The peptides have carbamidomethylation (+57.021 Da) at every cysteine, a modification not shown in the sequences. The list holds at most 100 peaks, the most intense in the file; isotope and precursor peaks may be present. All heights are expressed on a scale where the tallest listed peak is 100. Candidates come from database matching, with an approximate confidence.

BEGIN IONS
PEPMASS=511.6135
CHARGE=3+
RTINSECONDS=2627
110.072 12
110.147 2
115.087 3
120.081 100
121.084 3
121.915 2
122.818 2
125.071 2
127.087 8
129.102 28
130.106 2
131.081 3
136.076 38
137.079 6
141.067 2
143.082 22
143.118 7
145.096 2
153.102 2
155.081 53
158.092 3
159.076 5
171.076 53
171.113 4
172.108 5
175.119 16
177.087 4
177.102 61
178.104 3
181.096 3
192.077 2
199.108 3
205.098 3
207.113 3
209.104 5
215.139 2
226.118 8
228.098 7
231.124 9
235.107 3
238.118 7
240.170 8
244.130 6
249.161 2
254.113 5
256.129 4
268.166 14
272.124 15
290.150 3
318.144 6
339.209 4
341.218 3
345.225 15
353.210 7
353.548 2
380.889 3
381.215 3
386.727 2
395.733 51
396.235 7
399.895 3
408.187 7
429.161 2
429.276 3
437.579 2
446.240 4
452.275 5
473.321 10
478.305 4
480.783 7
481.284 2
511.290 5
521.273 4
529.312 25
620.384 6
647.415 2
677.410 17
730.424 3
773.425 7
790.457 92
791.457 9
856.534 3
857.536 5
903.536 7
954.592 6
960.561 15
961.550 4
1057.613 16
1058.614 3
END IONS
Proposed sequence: GFP(ox)GTPGLP(ox)GFKGIR
Probability: 0.90
Modifications: oxidation on P3 and oxidation on P9
Formula: C71H109N19O19
Calculated mass: 1531.8147 Da
Precursor error: +2.6 ppm
Explained intensity: 75%
Bond coverage: 11 of 14
Protein match: Collagen alpha-2(I) chain (Col1a2, P02466)
Protein positions: 172-186
Neutral mass: 1531.819 Da
Residues whose order the peaks leave open: G1-F2, G4-T5, G13-I14
Fragment ions: 175.119 y1 +R, 345.225 y3 +GI, 473.321 y4 +K, 620.384 y5 +F, 677.410 y6 +G, 339.209 y6 2+, 790.457 y7 +P(ox), 395.733 y7 2+, 903.536 y8 +L, 452.275 y8 2+, 960.561 y9 +G, 480.783 y9 2+, 1057.613 y10 +P, 529.312 y10 2+, 205.098 b2 +GF, 318.144 b3 +P(ox), 158.092 y1-NH3, 773.425 y7-NH3, 177.102 a2, 290.150 a3, 127.087 PG-CO internal, 131.081 GT-CO internal, 141.067 GT-H2O internal, 143.082 P(ox)G-CO internal, 143.118 GL-CO internal, 155.081 PG internal, 159.076 GT internal, 171.076 P(ox)G internal, 171.113 GL internal, 181.096 TP-H2O internal, 199.108 TP internal, 238.118 GTP-H2O internal, 254.113 P(ox)GT-H2O internal, 256.129 GTP internal, 268.166 PGL internal, 272.124 P(ox)GT internal, 381.215 PGLP(ox) internal, 446.240 P(ox)GFK internal, 120.081 immonium F, 121.084 immonium F isotope, 178.104 a2 isotope, 396.235 y7 2+ isotope, 481.284 y9 2+ isotope, 791.457 y7 isotope, 1058.614 y10 isotope

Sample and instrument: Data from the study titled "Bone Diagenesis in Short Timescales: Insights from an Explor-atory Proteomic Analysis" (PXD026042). In terms of species, the sample is from Rattus rattus. Sample details: material: limb bone; extract: acid-insoluble guanidine hydrochloride extract. Proteins were proteolysed with trypsin. The measurements were made on Q Exactive HF.